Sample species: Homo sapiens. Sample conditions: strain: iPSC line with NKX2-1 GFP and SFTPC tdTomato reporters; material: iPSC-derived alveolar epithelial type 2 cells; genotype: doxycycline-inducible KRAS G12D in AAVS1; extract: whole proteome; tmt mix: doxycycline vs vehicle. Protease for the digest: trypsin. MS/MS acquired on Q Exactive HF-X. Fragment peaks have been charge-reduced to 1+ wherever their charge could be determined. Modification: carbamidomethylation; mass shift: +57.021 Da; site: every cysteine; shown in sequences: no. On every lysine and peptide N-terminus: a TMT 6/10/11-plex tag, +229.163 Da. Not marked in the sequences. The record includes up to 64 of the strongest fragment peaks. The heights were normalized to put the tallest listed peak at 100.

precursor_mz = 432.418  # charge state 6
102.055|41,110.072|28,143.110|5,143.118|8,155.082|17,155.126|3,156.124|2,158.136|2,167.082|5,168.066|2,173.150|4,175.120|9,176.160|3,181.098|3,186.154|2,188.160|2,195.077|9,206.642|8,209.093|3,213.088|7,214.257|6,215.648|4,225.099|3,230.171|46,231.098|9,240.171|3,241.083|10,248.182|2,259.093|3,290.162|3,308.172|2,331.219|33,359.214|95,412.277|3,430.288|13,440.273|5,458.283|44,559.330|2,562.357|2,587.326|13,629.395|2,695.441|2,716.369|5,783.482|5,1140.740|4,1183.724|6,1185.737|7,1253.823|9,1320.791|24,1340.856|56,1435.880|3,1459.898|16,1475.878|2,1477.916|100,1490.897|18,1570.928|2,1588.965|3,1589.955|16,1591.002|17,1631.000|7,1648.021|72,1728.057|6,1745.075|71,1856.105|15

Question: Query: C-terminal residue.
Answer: It is arginine (R).

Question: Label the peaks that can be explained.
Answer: 1477.916 [y8] | 359.214 [b1] | 1648.021 [y10] | 1745.075 [y11] | 1340.856 [y7] | 230.171 [cleaved tag] | 458.283 [b2] | 102.055 [imm. E] | 331.219 [a1] | 110.072 [imm. H] | 1591.002 [y9] | 155.082 [internal PG] | 1459.898 [y8-H2O] | 1856.105 [y12-H2O] | 430.288 [a2] | 587.326 [b3] | 241.083 [internal EE-H2O] | 1253.823 [y6] | 175.120 [y1] | 231.098 [internal EE-CO] | 1631.000 [y10-NH3] | 1728.057 [y11-NH3] | 783.482 [y4] | 440.273 [b2-H2O] | 716.369 [b4] | 1140.740 [y5] | 259.093 [internal EE] | 225.099 [internal HS] | 629.395 [y3-NH3] | 695.441 [internal HSLK] | 308.172 [internal GIH] | 559.330 [a3] | 562.357 [y5-NH3(2+)]

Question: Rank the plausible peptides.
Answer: EVEEEPGIHSLKHNKR (confidence 99%)